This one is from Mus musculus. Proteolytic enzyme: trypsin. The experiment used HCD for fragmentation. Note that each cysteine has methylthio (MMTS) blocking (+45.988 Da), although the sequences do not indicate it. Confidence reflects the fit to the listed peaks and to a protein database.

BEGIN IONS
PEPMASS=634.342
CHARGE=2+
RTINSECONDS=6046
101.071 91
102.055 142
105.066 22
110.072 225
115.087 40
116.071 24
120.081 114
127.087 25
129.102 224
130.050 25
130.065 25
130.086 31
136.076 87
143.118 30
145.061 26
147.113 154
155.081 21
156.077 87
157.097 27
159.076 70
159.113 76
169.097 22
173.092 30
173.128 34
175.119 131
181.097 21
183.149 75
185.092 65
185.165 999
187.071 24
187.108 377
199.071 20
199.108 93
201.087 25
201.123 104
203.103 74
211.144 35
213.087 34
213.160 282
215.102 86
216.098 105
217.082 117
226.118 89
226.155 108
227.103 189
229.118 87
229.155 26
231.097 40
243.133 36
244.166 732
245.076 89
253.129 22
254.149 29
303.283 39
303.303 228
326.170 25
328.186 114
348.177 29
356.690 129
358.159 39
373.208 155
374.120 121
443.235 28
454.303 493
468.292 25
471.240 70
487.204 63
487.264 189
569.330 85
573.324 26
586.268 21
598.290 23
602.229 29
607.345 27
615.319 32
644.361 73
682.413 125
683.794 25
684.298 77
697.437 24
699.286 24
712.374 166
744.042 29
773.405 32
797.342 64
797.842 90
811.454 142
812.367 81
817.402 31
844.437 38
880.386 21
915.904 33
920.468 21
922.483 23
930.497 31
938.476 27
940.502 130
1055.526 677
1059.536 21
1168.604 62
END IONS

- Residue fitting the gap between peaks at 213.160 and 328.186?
  Gap 115.026: aspartate (D), residue mass 115.027.

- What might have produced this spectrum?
  VIDEEIDPIPK
Conf.: 0.99

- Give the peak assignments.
  imm E = 102.06 | y1-H2O = 129.10 | y1-NH3 = 130.09 | y1 = 147.11 | int(PI-CO) = 183.15 | int(DP-CO) = 185.09 | a2 = 185.17 | int(ID-CO) = 201.12 | int(PI) = 211.14 | int(DP) = 213.09 | b2 = 213.16 | int(DE-CO) = 217.08 | y2-H2O = 226.16 | int(ID) = 229.12 | int(EI) = 243.13 | y2 = 244.17 | int(DE) = 245.08 | int(IDP) = 326.17 | b3 = 328.19 | int(IDE) = 358.16 | int(DEE) = 374.12 | y4 = 454.30 | int(IDEE) = 487.20 | y5 = 569.33 | b5 = 586.27 | y6 = 682.41 | y7 = 811.45 | y8-H2O = 922.48 | y8 = 940.50 | y9 = 1055.53 | y10 = 1168.60